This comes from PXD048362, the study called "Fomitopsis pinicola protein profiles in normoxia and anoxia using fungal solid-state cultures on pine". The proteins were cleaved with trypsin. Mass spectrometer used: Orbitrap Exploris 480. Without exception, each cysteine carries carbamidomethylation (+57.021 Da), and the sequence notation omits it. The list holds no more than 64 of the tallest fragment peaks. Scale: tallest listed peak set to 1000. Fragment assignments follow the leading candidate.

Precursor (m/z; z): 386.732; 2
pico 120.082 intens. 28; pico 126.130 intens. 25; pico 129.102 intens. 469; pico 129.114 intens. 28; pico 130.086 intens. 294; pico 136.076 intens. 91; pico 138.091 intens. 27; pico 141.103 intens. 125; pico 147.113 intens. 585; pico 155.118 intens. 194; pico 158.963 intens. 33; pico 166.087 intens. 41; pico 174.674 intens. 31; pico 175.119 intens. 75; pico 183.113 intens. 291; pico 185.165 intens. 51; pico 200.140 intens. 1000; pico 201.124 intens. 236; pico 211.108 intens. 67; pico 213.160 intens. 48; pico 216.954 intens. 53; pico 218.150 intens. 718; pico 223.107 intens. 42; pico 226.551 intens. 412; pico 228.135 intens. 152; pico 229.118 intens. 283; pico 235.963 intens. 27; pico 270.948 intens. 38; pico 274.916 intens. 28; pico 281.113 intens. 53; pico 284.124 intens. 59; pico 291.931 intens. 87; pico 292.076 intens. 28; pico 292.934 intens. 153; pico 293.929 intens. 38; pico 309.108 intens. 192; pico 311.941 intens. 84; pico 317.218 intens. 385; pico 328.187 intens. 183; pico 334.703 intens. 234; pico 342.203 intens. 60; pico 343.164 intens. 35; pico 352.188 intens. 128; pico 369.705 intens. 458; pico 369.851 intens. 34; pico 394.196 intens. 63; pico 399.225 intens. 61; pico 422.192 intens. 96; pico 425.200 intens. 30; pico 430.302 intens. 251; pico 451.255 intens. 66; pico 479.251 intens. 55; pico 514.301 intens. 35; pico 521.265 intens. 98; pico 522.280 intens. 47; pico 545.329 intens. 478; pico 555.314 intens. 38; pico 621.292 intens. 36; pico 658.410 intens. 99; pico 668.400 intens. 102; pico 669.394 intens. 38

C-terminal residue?
The residue is lysine (K).

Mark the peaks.
a2 (200.140), y2 (218.150), y1 (147.113), y5 (545.329), y1-H2O (129.102), y3 (317.218), y1-NH3 (130.086), int(LD) (229.118), y4 (430.302), y2-NH3 (201.124), int(DIV) (328.187), b2 (228.135), y6 (658.410), b2-NH3 (211.108), int(DIVA) (399.225), int(LDI) (342.203), int(IV-CO) (185.165), int(IV) (213.160), b5 (555.314), b3 (343.164)

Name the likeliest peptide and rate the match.
NLDIVAK - 99%

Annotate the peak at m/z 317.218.
Peak m/z 317.218 -> y3: the last 3 residues (VAK), charge 1+.

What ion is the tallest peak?
The peak at m/z 200.140 is a2: the first 2 residues (NL), charge 1+, minus CO.